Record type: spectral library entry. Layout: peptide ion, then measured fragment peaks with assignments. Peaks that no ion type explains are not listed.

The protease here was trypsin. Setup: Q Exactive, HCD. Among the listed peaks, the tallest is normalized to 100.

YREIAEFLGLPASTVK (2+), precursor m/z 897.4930
120.080,16.28 imm F
129.102,40.09 y1-H2O
130.086,33.35 y1-NH3
136.075,24.74 imm Y
141.102,24.84 internal PA-CO
143.118,19.37 internal LG-CO
147.113,78.61 y1
169.097,29.05 internal PA
171.112,13.77 internal LG
201.123,14.93 internal TV
238.119,19.25 internal PAS-H2O
246.181,33.20 y2
256.129,20.04 internal PAS
347.227,16.44 y3
357.177,18.52 internal PAST
434.258,25.12 y4
584.334,18.19 y6-H2O
602.352,88.87 y6
762.378,18.71 b6
772.455,16.86 y8
1079.542,62.40 b9
1164.638,53.32 a10
1192.637,100.00 b10
1360.740,17.87 b12
Certainty: 99%

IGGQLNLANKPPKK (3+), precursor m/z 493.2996
129.103,100.00 y1-H2O
130.087,28.03 y1-NH3
143.118,27.98 a2
147.113,37.28 y1
171.113,23.45 b2
200.139,15.14 a3
228.134,20.75 b3
243.109,33.35 internal GGQ
299.172,10.49 internal GQL
323.208,32.64 internal KPP
341.221,14.21 internal LNL
356.195,12.00 b4
372.261,12.38 y3
451.303,12.81 y4-H2O
469.314,90.97 y4
682.904,22.73 y13++
711.451,14.29 y6
782.488,33.35 y7
895.572,14.94 y8
1009.618,24.96 y9
Certainty: 99%

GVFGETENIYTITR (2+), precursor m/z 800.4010
120.081,100.00 imm F
129.102,49.98 a2
136.076,18.51 imm Y
157.097,10.62 b2
175.119,24.04 y1
177.103,8.79 internal FG-CO
187.072,10.21 internal GE
205.097,14.47 internal FG
259.144,11.16 y2-NH3
276.163,9.00 y2
389.247,17.16 y3
490.299,23.27 y4
653.358,41.04 y5
766.446,10.98 y6
880.483,29.27 y7
1009.542,30.44 y8
1110.581,32.86 y9
1296.640,34.94 y11
Certainty: 99%